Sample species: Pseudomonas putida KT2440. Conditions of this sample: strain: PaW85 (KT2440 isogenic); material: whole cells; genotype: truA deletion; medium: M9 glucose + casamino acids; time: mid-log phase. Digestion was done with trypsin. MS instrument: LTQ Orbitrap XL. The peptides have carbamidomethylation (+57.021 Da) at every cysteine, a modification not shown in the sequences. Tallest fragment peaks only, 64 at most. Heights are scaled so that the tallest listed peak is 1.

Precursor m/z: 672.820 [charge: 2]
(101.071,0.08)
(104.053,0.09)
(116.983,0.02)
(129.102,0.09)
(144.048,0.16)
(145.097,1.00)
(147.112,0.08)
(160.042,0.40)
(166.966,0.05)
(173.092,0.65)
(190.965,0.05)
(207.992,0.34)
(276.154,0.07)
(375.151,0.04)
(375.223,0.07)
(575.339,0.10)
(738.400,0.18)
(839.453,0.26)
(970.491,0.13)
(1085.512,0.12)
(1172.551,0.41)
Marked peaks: M immonium 104.053 | y1-H2O 129.102 | a2 145.097 | y1 147.112 | b2 173.092 | y2 276.154 | b4 375.151 | y3 375.223 | y5 575.339 | y6 738.400 | y7 839.453 | y8 970.491 | y9 1085.512 | y10 1172.551
Candidate peptides:
1) TASDMTYSLVEK (0.99)
Modifications: none; Share of listed intensity explained: 75%; Cleavages seen: 9 of 11; From protein: DUF2383 domain-containing protein (PP_0797, Q88PQ1); Location: 145-156; Residues the ladder does not order: T1-A2, S8-L9